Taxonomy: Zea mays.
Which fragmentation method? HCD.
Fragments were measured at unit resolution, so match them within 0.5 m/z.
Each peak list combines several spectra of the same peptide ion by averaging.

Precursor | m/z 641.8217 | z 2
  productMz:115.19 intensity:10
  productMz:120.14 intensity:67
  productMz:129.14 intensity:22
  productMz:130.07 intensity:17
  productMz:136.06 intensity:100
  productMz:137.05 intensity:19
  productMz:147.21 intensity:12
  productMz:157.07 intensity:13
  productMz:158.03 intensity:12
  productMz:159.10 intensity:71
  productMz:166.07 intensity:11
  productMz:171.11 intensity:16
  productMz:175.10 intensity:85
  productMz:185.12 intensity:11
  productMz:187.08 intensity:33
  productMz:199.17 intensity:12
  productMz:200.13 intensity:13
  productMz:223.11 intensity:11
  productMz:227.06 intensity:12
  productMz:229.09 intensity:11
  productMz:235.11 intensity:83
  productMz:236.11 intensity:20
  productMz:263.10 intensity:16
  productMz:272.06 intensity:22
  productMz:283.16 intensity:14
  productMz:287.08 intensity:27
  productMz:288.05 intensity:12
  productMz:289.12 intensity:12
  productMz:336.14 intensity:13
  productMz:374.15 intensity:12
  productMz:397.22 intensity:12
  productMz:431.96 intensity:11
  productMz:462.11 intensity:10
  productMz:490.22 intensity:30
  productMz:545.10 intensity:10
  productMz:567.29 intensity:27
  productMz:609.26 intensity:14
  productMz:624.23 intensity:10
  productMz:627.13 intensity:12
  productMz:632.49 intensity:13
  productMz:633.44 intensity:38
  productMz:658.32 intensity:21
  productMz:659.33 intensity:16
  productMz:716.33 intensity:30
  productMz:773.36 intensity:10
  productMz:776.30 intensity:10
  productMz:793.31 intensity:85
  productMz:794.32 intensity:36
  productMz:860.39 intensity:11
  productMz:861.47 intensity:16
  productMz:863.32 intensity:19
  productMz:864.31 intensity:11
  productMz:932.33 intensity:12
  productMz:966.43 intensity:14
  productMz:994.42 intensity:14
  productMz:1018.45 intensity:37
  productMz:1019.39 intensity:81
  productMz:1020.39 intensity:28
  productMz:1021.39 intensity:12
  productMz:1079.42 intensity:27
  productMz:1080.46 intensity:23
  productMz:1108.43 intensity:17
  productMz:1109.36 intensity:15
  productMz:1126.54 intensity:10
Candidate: SVFRPEFMNR
Confidence in the match: almost certain
Lower-ranked matches: n/a
Elemental formula: C57H87N17O15S
Calculated monoisotopic mass: 1281.6288 Da
Backbone bonds with an ion: 6 of 9
Ion assignments: 120.14 immonium F | 157.07 y1-H2O | 159.10 a2 | 175.10 y1 | 187.08 b2 | 272.06 y2-NH3 | 289.12 y2 | 397.22 y6²⁺ | 490.22 b4 | 567.29 y4 | 716.33 b6 | 776.30 y6-NH3 | 793.31 y6 | 794.32 y6+i | 863.32 b7 | 864.31 b7+i | 966.43 a8 | 994.42 b8 | 1108.43 b9